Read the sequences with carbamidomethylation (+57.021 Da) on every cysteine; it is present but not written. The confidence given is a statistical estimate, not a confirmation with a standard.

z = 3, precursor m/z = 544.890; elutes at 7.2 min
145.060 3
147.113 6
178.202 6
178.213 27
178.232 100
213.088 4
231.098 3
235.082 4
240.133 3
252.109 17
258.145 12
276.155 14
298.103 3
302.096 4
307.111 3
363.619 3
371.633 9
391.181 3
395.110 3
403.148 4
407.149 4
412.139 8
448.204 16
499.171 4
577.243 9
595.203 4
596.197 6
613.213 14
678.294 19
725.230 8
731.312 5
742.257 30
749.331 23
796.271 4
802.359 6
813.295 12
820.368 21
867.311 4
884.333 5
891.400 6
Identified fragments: 147.113 is y1, 276.155 is y2, 391.181 is y3, 448.204 is y4, 577.243 is y5, 678.294 is y6, 749.331 is y7, 820.368 is y8, 891.400 is y9, 252.109 is b2, 412.139 is b3, 499.171 is b4, 613.213 is b5, 307.111 is b5(2+), 742.257 is b6, 371.633 is b6(2+), 813.295 is b7, 407.149 is b7(2+), 884.333 is b8, 258.145 is y2-18, 731.312 is y7-18, 802.359 is y8-18, 235.082 is b2-17, 395.110 is b3-17, 595.203 is b5-18, 298.103 is b5-18(2+), 725.230 is b6-17, 796.271 is b7-17, 867.311 is b8-17, 213.088 is internal-TE-18, 231.098 is internal-TE, 302.096 is internal-EGD, 403.148 is internal-TEGD
Best hit: NHCSNEAAATEGDEK
Estimated probability: 99%
Chemical formula: C62H97N21O29S | Bonds covered: 13 of 14 | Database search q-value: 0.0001 | Precursor neutral mass: 1631.648 Da | Order taken from the database: N1-H2

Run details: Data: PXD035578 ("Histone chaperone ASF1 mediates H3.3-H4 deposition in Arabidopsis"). Taxon: Arabidopsis thaliana. Enzyme used for proteolysis: trypsin. The fragments were produced by HCD.